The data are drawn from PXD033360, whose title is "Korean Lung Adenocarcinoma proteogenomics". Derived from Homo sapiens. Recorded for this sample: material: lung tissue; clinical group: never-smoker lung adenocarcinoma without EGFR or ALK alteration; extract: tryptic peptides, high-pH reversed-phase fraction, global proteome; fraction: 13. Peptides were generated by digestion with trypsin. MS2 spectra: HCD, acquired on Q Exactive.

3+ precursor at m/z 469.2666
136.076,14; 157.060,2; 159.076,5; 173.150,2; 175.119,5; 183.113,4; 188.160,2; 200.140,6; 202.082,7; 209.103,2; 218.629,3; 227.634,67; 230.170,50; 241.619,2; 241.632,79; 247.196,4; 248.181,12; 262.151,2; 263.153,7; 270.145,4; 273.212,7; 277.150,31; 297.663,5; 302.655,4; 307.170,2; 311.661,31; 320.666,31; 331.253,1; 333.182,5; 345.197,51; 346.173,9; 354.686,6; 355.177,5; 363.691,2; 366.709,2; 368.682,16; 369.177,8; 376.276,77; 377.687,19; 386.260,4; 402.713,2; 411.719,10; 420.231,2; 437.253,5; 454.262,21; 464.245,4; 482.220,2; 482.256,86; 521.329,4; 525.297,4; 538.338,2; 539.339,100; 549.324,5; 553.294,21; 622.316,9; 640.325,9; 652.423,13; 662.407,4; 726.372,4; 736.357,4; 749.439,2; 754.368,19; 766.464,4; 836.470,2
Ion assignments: 376.276: y1; 539.339: y2; 652.423: y3; 766.464: y4; 345.197: b1; 482.256: b2; 241.632: b2++; 553.294: b3; 277.150: b3++; 640.325: b4; 320.666: b4++; 754.368: b5; 377.687: b5++; 521.329: y2-H2O; 749.439: y4-NH3; 836.470: y5-NH3; 464.245: b2-H2O; 622.316: b4-H2O; 311.661: b4-H2O++; 736.357: b5-H2O; 368.682: b5-H2O++; 369.177: b5-NH3++; 454.262: a2; 525.297: a3; 726.372: a5; 159.076: internal-AS; 202.082: internal-SN; 209.103: internal-HA; 136.076: immonium Y; 230.170: tag ion
Possible peptides:
1. (tmt)-DHASNIYK(tmt) (confident, 99%)
Mods: a TMT 6/10/11-plex tag on the N-terminus and a TMT 6/10/11-plex tag on K8
Chemical formula: C57[13C]8H102N14[15N]2O18
Calculated mass: 1404.7767 Da
Error: +0.9 ppm
Intensity explained: 78%
Backbone bonds with an ion: 7 of 7
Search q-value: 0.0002
Protein: CD151 antigen (CD151, P48509)
Position in protein: 196-203
Species: Homo sapiens
Precursor neutral mass: 1404.778 Da
Order not fixed by the main ion series: none